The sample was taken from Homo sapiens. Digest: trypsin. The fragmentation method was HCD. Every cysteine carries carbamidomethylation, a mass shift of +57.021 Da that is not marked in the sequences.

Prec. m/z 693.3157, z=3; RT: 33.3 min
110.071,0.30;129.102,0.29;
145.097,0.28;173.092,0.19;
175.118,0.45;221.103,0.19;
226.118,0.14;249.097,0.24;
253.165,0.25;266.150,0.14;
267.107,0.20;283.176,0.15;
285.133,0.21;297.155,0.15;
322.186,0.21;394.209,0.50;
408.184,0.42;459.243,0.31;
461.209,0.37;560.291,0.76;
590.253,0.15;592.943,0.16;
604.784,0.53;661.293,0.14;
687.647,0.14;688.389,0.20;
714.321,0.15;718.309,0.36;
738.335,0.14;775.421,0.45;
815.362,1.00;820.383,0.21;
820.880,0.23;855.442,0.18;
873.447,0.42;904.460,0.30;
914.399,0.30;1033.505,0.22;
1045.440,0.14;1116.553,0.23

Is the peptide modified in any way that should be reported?
None to report.

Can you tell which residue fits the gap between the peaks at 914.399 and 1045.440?
Gap of 131.041 observed, consistent with residue mass 131.040 for methionine (M).

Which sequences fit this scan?
TAEHFQEAMEESKTHFR (almost certain)

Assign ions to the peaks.
y4 = 560.291, y6 = 775.421, y1 = 175.118, y3 = 459.243, immonium H = 110.071, b8 = 914.399, y7 = 904.460, a2 = 145.097, internal EH-H2O = 249.097, y13++ isotope = 820.880, y8 = 1033.505, internal HF = 285.133, y13++ = 820.383, y2 = 322.186, y5 = 688.389, internal EH = 267.107, b2 = 173.092, y14+++ = 592.943, b6 = 714.321, y12-NH3++ = 738.335, precursor-NH3+++ = 687.647, b9 = 1045.440